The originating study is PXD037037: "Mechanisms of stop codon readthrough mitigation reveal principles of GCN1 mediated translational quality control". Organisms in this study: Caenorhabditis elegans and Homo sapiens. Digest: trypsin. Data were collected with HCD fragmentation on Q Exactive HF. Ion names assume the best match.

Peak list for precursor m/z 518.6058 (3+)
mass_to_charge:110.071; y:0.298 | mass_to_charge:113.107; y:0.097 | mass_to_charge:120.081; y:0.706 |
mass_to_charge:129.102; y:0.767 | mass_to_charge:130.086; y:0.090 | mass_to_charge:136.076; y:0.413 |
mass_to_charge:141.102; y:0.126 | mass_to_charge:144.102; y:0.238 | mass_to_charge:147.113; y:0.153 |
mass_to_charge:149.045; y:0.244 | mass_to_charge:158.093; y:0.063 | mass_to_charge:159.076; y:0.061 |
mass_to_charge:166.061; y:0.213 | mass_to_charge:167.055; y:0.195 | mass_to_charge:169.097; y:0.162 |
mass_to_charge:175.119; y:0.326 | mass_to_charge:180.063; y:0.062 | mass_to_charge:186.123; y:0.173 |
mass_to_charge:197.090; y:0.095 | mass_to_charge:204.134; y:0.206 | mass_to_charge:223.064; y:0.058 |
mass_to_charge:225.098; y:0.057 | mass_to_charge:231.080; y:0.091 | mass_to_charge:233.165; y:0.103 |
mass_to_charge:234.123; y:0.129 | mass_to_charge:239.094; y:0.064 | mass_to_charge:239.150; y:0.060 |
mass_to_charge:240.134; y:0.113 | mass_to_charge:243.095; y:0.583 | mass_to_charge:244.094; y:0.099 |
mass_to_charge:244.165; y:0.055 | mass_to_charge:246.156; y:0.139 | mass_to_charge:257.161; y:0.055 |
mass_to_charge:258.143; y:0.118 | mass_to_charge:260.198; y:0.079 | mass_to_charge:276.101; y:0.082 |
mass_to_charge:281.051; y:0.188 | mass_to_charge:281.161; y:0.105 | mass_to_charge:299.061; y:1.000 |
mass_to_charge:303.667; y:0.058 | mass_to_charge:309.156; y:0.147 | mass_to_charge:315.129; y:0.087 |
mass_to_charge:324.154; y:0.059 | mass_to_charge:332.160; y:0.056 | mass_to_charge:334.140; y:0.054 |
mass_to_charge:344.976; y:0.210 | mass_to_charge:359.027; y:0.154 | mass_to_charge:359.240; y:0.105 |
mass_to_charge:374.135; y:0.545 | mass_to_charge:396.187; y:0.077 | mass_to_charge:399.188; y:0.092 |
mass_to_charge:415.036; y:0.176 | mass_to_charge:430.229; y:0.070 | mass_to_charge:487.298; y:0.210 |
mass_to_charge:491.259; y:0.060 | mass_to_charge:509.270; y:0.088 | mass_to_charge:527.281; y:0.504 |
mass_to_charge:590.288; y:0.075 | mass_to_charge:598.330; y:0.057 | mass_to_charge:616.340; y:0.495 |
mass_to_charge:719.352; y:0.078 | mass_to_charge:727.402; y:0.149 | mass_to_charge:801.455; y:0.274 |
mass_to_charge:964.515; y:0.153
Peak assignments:
ion	m/z
y1 +R	175.119
y2 +A	246.156
y3 +L	359.240
y4 +Q	487.298
y5 +E	616.340
y6 +K[+57.0215]	801.455
y7 +Y	964.515
b2 +KQ	257.161
b5 +DAF	590.288
y1-NH3	158.093
y5-H2O	598.330
b2-H2O	239.150
b2-NH3	240.134
b2-H2O^2+	120.081
internal QDA	315.129
internal DAF	334.140
Imm-Y	136.076
Match: KQDAFYK[+57.0215]EQLAR, probable, 90%
PTMs: carbamidomethylation on K7
Formula: C69H108N20O21
Theoretical neutral mass: 1552.7998 Da
Error: -2.7 ppm
Intensity explained: 28%
Species: Homo sapiens
Precursor neutral mass: 1552.796 Da